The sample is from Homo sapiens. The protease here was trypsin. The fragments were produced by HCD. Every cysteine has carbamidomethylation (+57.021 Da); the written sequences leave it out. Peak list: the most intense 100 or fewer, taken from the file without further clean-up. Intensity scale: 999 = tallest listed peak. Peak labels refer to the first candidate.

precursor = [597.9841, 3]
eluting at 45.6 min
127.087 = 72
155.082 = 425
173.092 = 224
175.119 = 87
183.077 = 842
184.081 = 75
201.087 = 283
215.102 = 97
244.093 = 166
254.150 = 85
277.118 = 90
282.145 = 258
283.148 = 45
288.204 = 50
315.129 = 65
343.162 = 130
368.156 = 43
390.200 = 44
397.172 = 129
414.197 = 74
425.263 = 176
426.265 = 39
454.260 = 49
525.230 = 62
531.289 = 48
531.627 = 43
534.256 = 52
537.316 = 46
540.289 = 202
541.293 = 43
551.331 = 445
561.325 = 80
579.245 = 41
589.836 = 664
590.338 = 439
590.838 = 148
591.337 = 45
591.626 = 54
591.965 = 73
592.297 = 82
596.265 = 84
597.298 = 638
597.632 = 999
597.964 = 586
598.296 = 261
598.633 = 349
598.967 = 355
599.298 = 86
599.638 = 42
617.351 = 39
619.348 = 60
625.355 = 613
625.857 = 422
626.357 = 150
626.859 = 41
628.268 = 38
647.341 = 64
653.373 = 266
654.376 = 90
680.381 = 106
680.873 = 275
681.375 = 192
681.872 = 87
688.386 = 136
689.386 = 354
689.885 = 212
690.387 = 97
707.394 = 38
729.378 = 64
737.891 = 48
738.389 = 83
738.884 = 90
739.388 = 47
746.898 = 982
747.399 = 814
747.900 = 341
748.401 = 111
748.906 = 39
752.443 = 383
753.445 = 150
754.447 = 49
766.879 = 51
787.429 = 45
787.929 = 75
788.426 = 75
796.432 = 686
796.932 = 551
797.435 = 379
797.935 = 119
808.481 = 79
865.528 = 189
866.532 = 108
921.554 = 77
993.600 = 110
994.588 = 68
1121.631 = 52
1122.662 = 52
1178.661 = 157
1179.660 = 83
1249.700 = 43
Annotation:
ion	m/z
y1	175.119
y2	288.204
y3	425.263
y4	540.289
y5	653.373
y6	752.443
y7	865.528
y10^2+	561.325
y11	1178.661
y11^2+	589.836
y12	1249.700
y12^2+	625.355
y13^2+	689.386
y14^2+	746.898
y15^2+	796.432
y15^3+	531.289
b2	201.087
y13-18^2+	680.381
y13-17^2+	680.873
y14-18^2+	737.891
y14-17^2+	738.389
y15-18^2+	787.429
b2-18	183.077
b3-18	282.145
b4-18	397.172
b5-18	525.230
b6-18	596.265
a2	173.092
VD internal	215.102
DQ internal	244.093
DQA internal	315.129
VDQ internal	343.162
AVDQ internal	414.197
b2-18 isotope	184.081
b3-18 isotope	283.148
y3 isotope	426.265
y15^3+ isotope	531.627
y4 isotope	541.293
y11^2+ isotope	590.338
y11^2+ 2nd isotope	590.838
y11^2+ 3rd isotope	591.337
y12^2+ isotope	625.857
y12^2+ 2nd isotope	626.357
y12^2+ 3rd isotope	626.859
y5 isotope	654.376
y13-17^2+ isotope	681.375
y13-17^2+ 2nd isotope	681.872
y13^2+ isotope	689.885
y13^2+ 2nd isotope	690.387
y14-17^2+ isotope	738.884
y14-17^2+ 2nd isotope	739.388
y14^2+ isotope	747.399
y14^2+ 2nd isotope	747.900
y14^2+ 3rd isotope	748.401
y6 isotope	753.445
y6 2nd isotope	754.447
y15-18^2+ isotope	787.929
y15-18^2+ 2nd isotope	788.426
y15^2+ isotope	796.932
y15^2+ 2nd isotope	797.435
y15^2+ 3rd isotope	797.935
y7 isotope	866.532
y11 isotope	1179.660
Proposed peptide: (ac)-SAVDQAGGAQIVIDHLR
Estimated probability: 0.99
Also possible: -
Modified residues: acetylation on the N-terminus
Precursor error: +1.6 ppm
Explained intensity: 69%
Backbone bonds with an ion: 13 of 16
Organism: Homo sapiens
Observed mass: 1790.930 Da
Order not fixed by the main ion series: S1-A2, G8-Q10